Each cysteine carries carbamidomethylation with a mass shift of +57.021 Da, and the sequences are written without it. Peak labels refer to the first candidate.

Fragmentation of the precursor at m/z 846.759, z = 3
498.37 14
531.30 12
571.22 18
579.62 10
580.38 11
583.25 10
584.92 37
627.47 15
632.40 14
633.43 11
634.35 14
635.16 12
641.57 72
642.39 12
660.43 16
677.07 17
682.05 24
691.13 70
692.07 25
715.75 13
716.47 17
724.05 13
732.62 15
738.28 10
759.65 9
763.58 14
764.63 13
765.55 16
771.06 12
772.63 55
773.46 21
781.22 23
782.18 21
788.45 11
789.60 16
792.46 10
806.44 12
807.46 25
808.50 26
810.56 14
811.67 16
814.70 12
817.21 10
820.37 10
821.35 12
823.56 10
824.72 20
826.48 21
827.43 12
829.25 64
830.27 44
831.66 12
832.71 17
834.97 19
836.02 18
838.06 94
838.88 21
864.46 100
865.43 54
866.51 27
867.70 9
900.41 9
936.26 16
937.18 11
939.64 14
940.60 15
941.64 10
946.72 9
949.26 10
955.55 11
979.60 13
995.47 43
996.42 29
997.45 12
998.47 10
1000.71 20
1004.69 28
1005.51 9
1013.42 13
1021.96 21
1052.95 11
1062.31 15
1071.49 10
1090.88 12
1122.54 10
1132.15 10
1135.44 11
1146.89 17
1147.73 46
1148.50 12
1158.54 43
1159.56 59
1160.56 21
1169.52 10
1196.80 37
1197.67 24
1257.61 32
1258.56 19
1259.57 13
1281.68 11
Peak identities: y5 531.30, b11++ 584.92, b12++ 641.57, y6 660.43, b13++ 691.13, b14++ 772.63, b7-H2O 806.44, y7 807.46, b15++ 838.06, y8 864.46, y8 isotope 865.43, y9 995.47, b18++ 1004.69, y10 1158.54, b22++ 1196.80, y11 1257.61, y11 isotope 1258.56, b12 1281.68
Candidate peptides:
* IRPTVQEDGGDIVYMGFEDGIVK (firm)
PTMs: none; Chemical formula: C112H176N28O37S; Theoretical neutral mass: 2537.2472 Da; Cleavages seen: 9 of 22; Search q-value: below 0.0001; Order not shown by the fragments: I1-D11, D19-V22

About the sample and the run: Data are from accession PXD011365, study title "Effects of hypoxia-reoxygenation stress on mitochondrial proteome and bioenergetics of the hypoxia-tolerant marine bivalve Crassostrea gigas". The sample comes from Magallana gigas. Recorded for this sample: material: gill mitochondria; extract: phosphoprotein-enriched mitochondrial proteins. The protein sample was treated with trypsin for digestion. Fragment m/z values are accurate only to about 0.5.